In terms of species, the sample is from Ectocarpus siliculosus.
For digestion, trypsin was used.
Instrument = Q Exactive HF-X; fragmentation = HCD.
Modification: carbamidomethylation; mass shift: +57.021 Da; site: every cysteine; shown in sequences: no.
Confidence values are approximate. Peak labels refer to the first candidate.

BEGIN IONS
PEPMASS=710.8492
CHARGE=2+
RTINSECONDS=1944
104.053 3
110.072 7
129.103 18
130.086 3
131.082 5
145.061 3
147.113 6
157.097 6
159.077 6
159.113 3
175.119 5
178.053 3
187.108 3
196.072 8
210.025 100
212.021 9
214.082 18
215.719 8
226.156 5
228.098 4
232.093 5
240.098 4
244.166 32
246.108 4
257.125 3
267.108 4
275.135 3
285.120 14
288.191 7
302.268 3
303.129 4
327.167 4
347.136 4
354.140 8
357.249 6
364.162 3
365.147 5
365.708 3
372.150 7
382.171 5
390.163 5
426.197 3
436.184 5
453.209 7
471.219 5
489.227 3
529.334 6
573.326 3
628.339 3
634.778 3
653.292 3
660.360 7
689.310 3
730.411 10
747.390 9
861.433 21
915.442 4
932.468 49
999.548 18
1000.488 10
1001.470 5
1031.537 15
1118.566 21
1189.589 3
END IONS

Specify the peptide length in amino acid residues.
The peptide has 15 residues.

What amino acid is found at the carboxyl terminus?
That is lysine (K).

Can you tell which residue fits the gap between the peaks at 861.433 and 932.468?
The observed gap, 71.035, agrees with the residue mass of alanine (A), 71.037.

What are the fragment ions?
mz,ion
147.113,y1 +K
244.166,y2 +P
357.249,y3 +L
573.326,y5 +SE
660.360,y6 +S
747.390,y7 +S
861.433,y8 +N
932.468,y9 +A
1031.537,y10 +V
1118.566,y11 +S
145.061,b2 +GS
232.093,b3 +S
303.129,b4 +A
390.163,b5 +S
489.227,b6 +V
129.103,y1-H2O
130.086,y1-NH3
226.156,y2-H2O
915.442,y9-NH3
214.082,b3-H2O
285.120,b4-H2O
372.150,b5-H2O
471.219,b6-H2O
275.135,a4
131.082,int SA-CO
159.077,int SA
159.113,int SV-CO
187.108,int SV
228.098,int SSA-H2O
246.108,int SSA

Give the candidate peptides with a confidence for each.
1) GSSASVANSSSELPK (0.99)

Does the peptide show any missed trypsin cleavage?
Count: 0.

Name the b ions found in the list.
b2, b3, b4, b5 and b6.

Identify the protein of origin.
Similar to Uncharacterized protein conserved in bacteria with a cystatin-like fold (Esi_0027_0133, D7FUF9), residues 106 to 120.

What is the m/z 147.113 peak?
The peak at m/z 147.113 is assigned to y1, which represents the last residue (K), charge 1+.